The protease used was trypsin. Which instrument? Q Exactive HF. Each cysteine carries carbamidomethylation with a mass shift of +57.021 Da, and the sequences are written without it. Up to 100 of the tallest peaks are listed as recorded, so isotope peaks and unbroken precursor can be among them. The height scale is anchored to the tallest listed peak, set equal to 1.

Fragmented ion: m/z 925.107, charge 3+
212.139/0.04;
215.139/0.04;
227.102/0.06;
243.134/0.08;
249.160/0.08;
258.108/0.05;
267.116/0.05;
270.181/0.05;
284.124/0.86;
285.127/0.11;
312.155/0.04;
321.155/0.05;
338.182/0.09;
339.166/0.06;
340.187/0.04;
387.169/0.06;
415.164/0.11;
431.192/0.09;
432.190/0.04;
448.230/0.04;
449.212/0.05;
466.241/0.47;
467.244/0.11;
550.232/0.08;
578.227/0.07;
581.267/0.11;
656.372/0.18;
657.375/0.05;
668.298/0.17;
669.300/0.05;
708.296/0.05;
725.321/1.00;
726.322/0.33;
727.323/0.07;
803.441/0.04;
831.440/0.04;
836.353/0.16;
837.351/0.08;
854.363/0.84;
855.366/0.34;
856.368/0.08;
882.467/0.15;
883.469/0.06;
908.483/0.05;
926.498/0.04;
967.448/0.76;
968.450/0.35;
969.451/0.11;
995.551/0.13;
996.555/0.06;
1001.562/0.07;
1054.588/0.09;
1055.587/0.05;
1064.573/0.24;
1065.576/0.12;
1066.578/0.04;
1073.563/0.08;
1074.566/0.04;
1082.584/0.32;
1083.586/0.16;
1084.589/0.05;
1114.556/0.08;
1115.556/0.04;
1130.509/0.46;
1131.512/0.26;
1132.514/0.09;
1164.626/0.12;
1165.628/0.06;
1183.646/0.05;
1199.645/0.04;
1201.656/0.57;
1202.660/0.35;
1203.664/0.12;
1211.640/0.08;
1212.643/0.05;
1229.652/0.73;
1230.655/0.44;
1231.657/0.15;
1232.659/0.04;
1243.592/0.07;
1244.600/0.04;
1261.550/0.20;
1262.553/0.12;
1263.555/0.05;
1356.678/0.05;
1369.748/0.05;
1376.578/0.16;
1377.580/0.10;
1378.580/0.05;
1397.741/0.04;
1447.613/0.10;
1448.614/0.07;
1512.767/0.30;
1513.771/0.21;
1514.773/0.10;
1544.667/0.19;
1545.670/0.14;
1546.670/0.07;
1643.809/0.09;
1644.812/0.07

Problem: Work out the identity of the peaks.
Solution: 338.18: y2 +YR | 466.24: y3 +Q | 581.27: y4 +D | 668.30: y5 +S | 725.32: y6 +G | 854.36: y7 +E | 967.45: y8 +L | 1130.51: y9 +Y | 1261.55: y10 +M | 1376.58: y11 +D | 1447.61: y12 +A | 1544.67: y13 +P | 270.18: b3 +GVL | 656.37: b6 +ETR | 882.47: b8 +PE | 995.55: b9 +L | 1082.58: b10 +S | 1229.65: b11 +F | 1397.74: b13 +PA | 1512.77: b14 +D | 1643.81: b15 +M | 321.16: y2-NH3 | 448.23: y3-H2O | 449.21: y3-NH3 | 708.30: y6-NH3 | 836.35: y7-H2O | 1064.57: b10-H2O | 1211.64: b11-H2O | 1054.59: a10 | 1201.66: a11 | 1369.75: a13 | 215.14: LE-CO internal | 227.10: PE internal | 243.13: LE internal | 284.12: PAD internal | 340.19: PEL internal | 415.16: PADM internal | 431.19: FPAD internal | 578.23: PADMY internal | 285.13: PAD internal iso1 | 467.24: y3 iso1 | 657.38: b6 iso1 | 669.30: y5 iso1 | 726.32: y6 iso1 | 727.32: y6 iso2 | 837.35: y7-H2O iso1 | 855.37: y7 iso1 | 856.37: y7 iso2 | 883.47: b8 iso1 | 968.45: y8 iso1 | 969.45: y8 iso2 | 996.56: b9 iso1 | 1055.59: a10 iso1 | 1065.58: b10-H2O iso1 | 1066.58: b10-H2O iso2 | 1083.59: b10 iso1 | 1084.59: b10 iso2 | 1131.51: y9 iso1 | 1132.51: y9 iso2 | 1202.66: a11 iso1 | 1203.66: a11 iso2 | 1212.64: b11-H2O iso1 | 1230.66: b11 iso1 | 1231.66: b11 iso2 | 1232.66: b11 iso3 | 1262.55: y10 iso1 | 1263.56: y10 iso2 | 1377.58: y11 iso1 | 1378.58: y11 iso2 | 1448.61: y12 iso1 | 1513.77: b14 iso1 | 1514.77: b14 iso2 | 1545.67: y13 iso1 | 1546.67: y13 iso2 | 1644.81: b15 iso1

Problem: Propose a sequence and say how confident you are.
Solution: {"GVLETRPELSFPADMYLEGSDQYR": 0.99}

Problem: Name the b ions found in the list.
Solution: b3, b6, b8, b9, b10, b11, b13, b14 and b15.

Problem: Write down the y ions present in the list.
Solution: y2, y3, y4, y5, y6, y7, y8, y9, y10, y11, y12 and y13.

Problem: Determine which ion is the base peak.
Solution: Identity of m/z 725.321: y6 - the last 6 residues (GSDQYR), charge 1+.